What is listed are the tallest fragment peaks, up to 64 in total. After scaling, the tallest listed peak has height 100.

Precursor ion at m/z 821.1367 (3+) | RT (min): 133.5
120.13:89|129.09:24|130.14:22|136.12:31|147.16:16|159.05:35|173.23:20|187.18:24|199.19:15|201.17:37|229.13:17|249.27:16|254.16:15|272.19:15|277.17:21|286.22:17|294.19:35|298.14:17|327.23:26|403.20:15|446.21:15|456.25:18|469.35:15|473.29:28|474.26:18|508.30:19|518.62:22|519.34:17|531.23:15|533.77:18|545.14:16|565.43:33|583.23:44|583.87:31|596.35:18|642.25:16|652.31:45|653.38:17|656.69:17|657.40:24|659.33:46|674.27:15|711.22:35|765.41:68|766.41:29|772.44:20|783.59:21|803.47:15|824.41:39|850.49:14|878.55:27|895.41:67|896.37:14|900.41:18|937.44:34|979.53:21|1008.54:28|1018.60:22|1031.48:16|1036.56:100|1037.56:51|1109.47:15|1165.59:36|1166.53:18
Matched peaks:
120.13,imm(F)
129.09,y1-H2O
147.16,y1
201.17,b2
294.19,y2
298.14,b3-H2O
469.35,b9²⁺
508.30,y4
565.43,y5
583.23,b11²⁺
642.25,b6
652.31,y6
653.38,y6+i
656.69,b12²⁺
765.41,y7
766.41,y7+i
783.59,b15-H2O²⁺
803.47,y15-H2O²⁺
878.55,y8
937.44,b9
979.53,y9
1008.54,a10
1018.60,b10-H2O or y10-H2O
1036.56,y10 or b10
1165.59,b11
1166.53,b11+i
Candidates:
1. VTDPTKPVVVEFLGTIISGTLFK | near certain, 99%
PTMs: none
Cleavages seen: 13 of 22
Protein match: Receptor-recognising protein Gp38 domain-containing protein (SPN3US_0155, G5DEP8)
Protein positions: 584-606
Observed mass: 2460.388 Da

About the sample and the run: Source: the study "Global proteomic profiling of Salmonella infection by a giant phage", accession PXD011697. Organism of origin: Salmonella phage SPN3US. Conditions of this sample: material: cells; medium: M9CA medium with glucose. The proteins were cleaved with trypsin. Instrument = Orbitrap Fusion Lumos. Fragment m/z values are accurate only to about 0.5.